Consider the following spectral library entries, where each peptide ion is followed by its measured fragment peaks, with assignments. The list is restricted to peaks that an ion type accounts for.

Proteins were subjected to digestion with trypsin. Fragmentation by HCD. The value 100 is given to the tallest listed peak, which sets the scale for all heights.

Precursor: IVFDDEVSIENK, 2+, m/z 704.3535
120.080; 22 [imm. F]
129.102; 18 [y1-H2O]
147.113; 25 [y1]
185.164; 98 [a2]
213.159; 51 [b2]
261.156; 22 [y2]
590.314; 26 [y5]
689.380; 15 [y6]
818.430; 14 [y7]
933.456; 17 [y8]
1048.483; 33 [y9]
1195.549; 100 [y10]
1294.634; 14 [y11]
Estimated confidence: almost certain

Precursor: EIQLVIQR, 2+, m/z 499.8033
84.045; 12 [imm. E-H2O]
86.095; 46 [imm. L/I]
101.070; 29 [imm. Q]
175.117; 29 [y1]
215.138; 71 [a2]
225.124; 28 [b2-H2O]
242.150; 21 [internal IQ]
243.134; 14 [b2]
303.180; 23 [y2]
353.182; 72 [b3-H2O]
370.231; 12 [y6-NH3^2]
371.190; 12 [b3]
416.261; 71 [y3]
515.331; 90 [y4]
628.410; 100 [y5]
739.436; 27 [y6-NH3]
756.474; 91 [y6]
Estimated confidence: almost certain

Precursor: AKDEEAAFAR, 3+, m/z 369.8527
84.080; 38 [imm. K-NH3]
102.054; 12 [imm. E]
120.080; 39 [imm. F]
158.092; 12 [y1-NH3]
175.118; 100 [y1]
183.112; 13 [b2-NH3]
200.138; 12 [b2]
229.129; 17 [y2-NH3]
246.155; 39 [y2]
393.224; 65 [y3]
464.261; 47 [y4]
535.299; 13 [y5]
573.252; 16 [b5]
Estimated confidence: almost certain

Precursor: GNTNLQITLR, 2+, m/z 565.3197
86.096; 58 [imm. L/I]
175.118; 51 [y1]
273.119; 32 [b3]
389.248; 39 [y3]
502.335; 44 [y4]
630.393; 100 [y5]
743.478; 62 [y6]
857.519; 53 [y7]
958.552; 45 [y8]
Estimated confidence: almost certain

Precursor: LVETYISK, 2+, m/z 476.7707
86.095; 47 [imm. L/I]
129.101; 14 [y1-H2O]
136.074; 35 [imm. Y]
147.111; 15 [y1]
185.163; 100 [a2]
213.158; 30 [b2]
234.143; 22 [y2]
347.229; 13 [y3]
376.149; 16 [internal ETY-H2O]
394.160; 14 [internal ETY]
611.345; 25 [y5]
722.373; 20 [y6-H2O]
740.380; 80 [y6]
839.448; 22 [y7]
Estimated confidence: almost certain